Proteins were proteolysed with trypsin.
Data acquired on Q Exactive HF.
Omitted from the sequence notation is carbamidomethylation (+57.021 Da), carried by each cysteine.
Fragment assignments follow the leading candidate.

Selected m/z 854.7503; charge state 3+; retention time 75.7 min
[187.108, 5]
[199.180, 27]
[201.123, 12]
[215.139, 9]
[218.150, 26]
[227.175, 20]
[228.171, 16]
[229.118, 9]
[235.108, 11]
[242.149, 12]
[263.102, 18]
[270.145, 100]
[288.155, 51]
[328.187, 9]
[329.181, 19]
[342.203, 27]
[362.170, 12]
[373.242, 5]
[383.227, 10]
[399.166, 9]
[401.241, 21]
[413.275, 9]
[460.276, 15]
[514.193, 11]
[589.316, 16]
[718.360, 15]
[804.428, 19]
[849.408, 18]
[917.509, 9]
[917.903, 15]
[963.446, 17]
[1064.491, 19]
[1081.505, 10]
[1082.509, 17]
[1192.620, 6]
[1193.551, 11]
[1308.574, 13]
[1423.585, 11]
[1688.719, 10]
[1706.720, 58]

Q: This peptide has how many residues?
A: Length: 22 residues.

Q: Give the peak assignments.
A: y2+ = 218.150, y4+ = 460.276, y5+ = 589.316, y6+ = 718.360, y7+ = 849.408, y8+ = 963.446, y9+ = 1064.491, y10+ = 1193.551, y11+ = 1308.574, y12+ = 1423.585, y14+ = 1706.720, y15++ = 917.903, y18++ = 1081.505, b3+ = 288.155, b4+ = 401.241, y2-NH3+ = 201.123, y3-H2O+ = 329.181, y14-H2O+ = 1688.719, b3-H2O+ = 270.145, b4-H2O+ = 383.227, a4+ = 373.242, II-CO internal = 199.180, II internal = 227.175, VK internal = 228.171, LD internal = 229.118, LDV internal = 328.187, ILD internal = 342.203, PWD internal = 399.166, PWDD internal = 514.193

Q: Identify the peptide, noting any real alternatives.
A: SSIILDVKPWDDETNMEELEAK
Match confidence: high, 99%
Other contenders: none found

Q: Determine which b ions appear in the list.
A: b3 and b4.